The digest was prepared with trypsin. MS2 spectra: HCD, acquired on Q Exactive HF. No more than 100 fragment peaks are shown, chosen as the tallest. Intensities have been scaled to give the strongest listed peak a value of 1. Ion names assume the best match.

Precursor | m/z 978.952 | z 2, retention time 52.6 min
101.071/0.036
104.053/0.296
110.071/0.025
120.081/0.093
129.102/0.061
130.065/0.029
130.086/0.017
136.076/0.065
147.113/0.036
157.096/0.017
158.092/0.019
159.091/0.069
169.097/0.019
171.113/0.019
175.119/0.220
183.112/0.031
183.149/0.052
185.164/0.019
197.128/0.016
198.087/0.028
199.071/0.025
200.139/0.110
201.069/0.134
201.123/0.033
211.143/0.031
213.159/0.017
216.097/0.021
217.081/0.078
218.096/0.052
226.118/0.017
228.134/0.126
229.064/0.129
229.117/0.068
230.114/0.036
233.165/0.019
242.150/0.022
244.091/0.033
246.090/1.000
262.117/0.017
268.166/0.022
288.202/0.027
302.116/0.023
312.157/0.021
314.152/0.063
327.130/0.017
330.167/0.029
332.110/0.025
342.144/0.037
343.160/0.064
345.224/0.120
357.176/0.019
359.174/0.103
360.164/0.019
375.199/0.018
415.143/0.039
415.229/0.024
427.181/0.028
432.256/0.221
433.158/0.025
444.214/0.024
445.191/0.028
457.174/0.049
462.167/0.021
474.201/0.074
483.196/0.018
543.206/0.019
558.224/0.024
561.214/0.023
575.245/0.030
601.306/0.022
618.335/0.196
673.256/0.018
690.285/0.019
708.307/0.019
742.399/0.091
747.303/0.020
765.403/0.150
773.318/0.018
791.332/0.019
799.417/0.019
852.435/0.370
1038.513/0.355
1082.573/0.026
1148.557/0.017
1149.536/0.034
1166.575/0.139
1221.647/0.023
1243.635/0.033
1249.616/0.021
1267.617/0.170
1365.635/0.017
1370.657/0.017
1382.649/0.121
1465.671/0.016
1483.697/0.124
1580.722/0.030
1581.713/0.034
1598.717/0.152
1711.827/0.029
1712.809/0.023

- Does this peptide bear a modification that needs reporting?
  No reportable modification.

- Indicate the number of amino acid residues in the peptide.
  16 amino acid residues.

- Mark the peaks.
  175.12 -> y1 +R; 288.20 -> y2 +I; 345.22 -> y3 +G; 432.26 -> y4 +S; 618.34 -> y5 +W; 852.44 -> y7 +AY; 1038.51 -> y8 +W; 1166.58 -> y9 +Q; 1267.62 -> y10 +T; 1382.65 -> y11 +D; 1483.70 -> y12 +T; 1598.72 -> y13 +D; 246.09 -> b2 +MN; 359.17 -> b3 +I; 474.20 -> b4 +D; 575.25 -> b5 +T; 158.09 -> y1-NH3; 415.23 -> y4-NH3; 601.31 -> y5-NH3; 1148.56 -> y9-H2O; 1149.54 -> y9-NH3; 1249.62 -> y10-H2O; 1465.67 -> y12-H2O; 1580.72 -> y13-H2O; 229.06 -> b2-NH3; 342.14 -> b3-NH3; 457.17 -> b4-NH3; 558.22 -> b5-NH3; 673.26 -> b6-NH3; 773.32 -> b7-H2O; 218.10 -> a2; 171.11 -> int(GI); 199.07 -> int(DT-H2O); 200.14 -> int(NI-CO); 201.12 -> int(ID-CO); 217.08 -> int(DT); 228.13 -> int(NI); 229.12 -> int(ID); 230.11 -> int(TQ); 312.16 -> int(IDT-H2O); 330.17 -> int(IDT); 332.11 -> int(DTD); 343.16 -> int(NID); 433.16 -> int(DTDT); 445.19 -> int(IDTD); 101.07 -> immonium Q; 104.05 -> immonium M; 136.08 -> immonium Y; 159.09 -> immonium W; 1581.71 -> y13-H2O M+1

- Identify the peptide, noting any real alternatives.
  #1 MNIDTDTQWAYWSGIR (confidence 99%)

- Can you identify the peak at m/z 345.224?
  Peak m/z 345.224 -> y3: the last 3 residues (GIR), charge 1+.

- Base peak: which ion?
  It is b2 at m/z 246.090: the first 2 residues (MN), charge 1+.